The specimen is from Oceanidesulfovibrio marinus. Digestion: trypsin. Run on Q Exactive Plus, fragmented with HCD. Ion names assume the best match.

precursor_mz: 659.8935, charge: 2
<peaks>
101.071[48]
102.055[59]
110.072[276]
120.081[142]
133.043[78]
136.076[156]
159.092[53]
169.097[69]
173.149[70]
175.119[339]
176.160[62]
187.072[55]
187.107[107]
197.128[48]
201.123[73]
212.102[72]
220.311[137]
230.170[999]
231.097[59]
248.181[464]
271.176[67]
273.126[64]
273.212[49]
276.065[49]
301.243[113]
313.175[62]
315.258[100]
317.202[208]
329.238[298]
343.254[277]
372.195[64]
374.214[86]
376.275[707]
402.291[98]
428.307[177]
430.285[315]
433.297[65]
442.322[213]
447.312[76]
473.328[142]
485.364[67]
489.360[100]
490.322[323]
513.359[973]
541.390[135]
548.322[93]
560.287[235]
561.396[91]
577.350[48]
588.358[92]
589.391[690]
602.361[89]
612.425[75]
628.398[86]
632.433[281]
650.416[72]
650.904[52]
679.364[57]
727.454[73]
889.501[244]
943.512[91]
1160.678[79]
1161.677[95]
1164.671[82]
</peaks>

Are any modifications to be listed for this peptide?
Yes, the peptide bears a TMT 6/10/11-plex tag on the N-terminus and a TMT 6/10/11-plex tag on K8.

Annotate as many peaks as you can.
376.275 [y1 +K[TMT6plex]], 548.322 [y3 +GD], 679.364 [y4 +M], 889.501 [y6 +PL], 317.202 [b1 +[TMT6plex]-S], 430.285 [b2 +L], 943.512 [b7], 402.291 [a2], 230.170 [intact tag]

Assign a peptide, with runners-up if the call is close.
#1 [TMT6plex]-SLPLMGDK[TMT6plex] | 98%

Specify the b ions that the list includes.
b1, b2 and b7.

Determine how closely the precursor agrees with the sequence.
Compared with the calculated m/z (659.8939), the error amounts to -0.6 ppm.

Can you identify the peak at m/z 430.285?
For m/z 430.285, the assignment is b2: the first 2 residues (SL), charge 1+.

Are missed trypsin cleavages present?
There are none.